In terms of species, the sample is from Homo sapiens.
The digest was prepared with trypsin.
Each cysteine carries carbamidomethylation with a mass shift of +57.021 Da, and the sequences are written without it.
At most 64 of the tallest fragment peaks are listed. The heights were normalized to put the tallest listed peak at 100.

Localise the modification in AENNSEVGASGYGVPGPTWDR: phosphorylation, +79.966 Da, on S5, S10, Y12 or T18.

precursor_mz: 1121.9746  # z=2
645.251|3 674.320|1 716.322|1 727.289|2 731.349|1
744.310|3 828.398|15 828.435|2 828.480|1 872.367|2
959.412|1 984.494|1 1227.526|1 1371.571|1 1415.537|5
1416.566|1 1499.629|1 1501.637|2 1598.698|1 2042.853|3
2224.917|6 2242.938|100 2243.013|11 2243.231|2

The modification is on Y12: AENNSEVGASGY[+79.9663]GVPGPTWDR. The ion evidence from b10 at 959.412 and y10 at 1227.526 matches a modified Y12 and not a modification on S10. Placement on Y12 fits y6 at 731.349, y7 at 828.398 and b14 at 1415.537; placement on T18 does not. The signal assigned to b6 at 645.251, b7 at 744.310 and b9 at 872.367 is compatible with Y12 and not with S5.

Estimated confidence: 99%
Explained peaks:
- 645.251: b6
- 674.320: y5
- 716.322: a7
- 727.289: b7-NH3
- 731.349: y6
- 744.310: b7
- 828.398: y7
- 872.367: b9
- 959.412: b10
- 984.494: y9
- 1227.526: y10
- 1371.571: y12
- 1415.537: b14
- 1499.629: y14
- 1598.698: y15
- 2042.853: y19
- 2242.938: precursor